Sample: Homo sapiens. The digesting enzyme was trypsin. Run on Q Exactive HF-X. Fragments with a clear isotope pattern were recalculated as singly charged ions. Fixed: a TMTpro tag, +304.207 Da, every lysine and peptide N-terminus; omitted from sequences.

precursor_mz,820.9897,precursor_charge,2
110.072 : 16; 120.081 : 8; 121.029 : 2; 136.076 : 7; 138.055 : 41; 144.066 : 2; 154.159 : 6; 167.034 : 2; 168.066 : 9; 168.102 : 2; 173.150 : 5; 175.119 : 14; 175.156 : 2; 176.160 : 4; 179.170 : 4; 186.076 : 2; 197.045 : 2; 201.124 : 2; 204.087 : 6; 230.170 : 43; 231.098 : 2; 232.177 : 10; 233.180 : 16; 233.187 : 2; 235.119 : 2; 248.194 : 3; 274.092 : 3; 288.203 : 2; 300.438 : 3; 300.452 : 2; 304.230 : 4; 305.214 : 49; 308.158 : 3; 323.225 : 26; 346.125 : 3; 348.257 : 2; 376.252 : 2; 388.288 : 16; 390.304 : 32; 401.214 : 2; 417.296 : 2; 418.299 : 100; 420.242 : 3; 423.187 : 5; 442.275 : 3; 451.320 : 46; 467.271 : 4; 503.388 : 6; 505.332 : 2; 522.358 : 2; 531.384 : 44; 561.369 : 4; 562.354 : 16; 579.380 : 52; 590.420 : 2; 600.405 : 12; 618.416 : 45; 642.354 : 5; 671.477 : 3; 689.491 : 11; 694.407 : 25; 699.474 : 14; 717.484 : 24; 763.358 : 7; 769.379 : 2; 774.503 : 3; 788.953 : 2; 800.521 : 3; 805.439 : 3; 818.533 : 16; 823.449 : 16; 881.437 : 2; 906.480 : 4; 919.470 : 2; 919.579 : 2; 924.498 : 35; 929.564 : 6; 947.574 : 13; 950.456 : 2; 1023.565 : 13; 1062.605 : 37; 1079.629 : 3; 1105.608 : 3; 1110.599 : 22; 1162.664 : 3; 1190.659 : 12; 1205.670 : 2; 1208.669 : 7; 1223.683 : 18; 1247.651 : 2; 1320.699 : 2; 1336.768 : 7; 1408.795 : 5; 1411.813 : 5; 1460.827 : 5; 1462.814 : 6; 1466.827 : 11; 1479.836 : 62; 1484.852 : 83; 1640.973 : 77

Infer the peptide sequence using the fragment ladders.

Converting the precursor at m/z 820.9897 (2+) to neutral mass gives 1639.965 Da.

The y series is read from the C-terminus and starts from water plus a proton (19.018):
y1 451.320: +432.302 = K(+304.21)
y2 579.380: +128.060 = Q
y3 694.407: +115.027 = D
y4 823.449: +129.042 = E
y5 924.498: +101.049 = T
y6 1023.565: +99.067 = V
y7 1110.599: +87.034 = S
y8 1223.683: +113.084 = L/I
MH+ - last y ion: 417.29 = L/I with the terminal +304.21

b ladder from the N-terminus, baseline proton = 1.007:
b1 418.299: +417.292 = L/I with the terminal +304.21
b2 531.384: +113.085 = L/I
b3 618.416: +87.032 = S
b4 717.484: +99.068 = V
b5 818.533: +101.049 = T
b6 947.574: +129.041 = E
b7 1062.605: +115.031 = D
b8 1190.659: +128.054 = Q
Step from the final b ion to the whole peptide (MH+ - H2O): 432.30 = K(+304.21)

The peptide LLSVTEDQK is the match, with a theoretical mass of 1639.964 Da. Caveat: nothing in these steps tells L from I.

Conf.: near certain, 99%
Assigned peaks: b1+ = 418.30, parent+ = 1640.97, y2+ = 579.38, cleaved tag = 305.21, y1+ = 451.32, b3+ = 618.42, b2+ = 531.38, b7+ = 1062.61, y5+ = 924.50, a1+ = 390.30, y3+ = 694.41, b4+ = 717.48, y7+ = 1110.60, y8+ = 1223.68, b5+ = 818.53, y2-NH3+ = 562.35, y4+ = 823.45, b4-H2O+ = 699.47, y6+ = 1023.57, b6+ = 947.57, b8+ = 1190.66, b3-H2O+ = 600.41, a4+ = 689.49, b6-H2O+ = 929.56, a2+ = 503.39, y5-H2O+ = 906.48, y2-H2O+ = 561.37, b5-H2O+ = 800.52, internal-TED = 346.13, y4-H2O+ = 805.44, a8+ = 1162.66, a3+ = 590.42, internal-TE = 231.10, internal-LS = 201.12, y8-H2O+ = 1205.67, a6+ = 919.58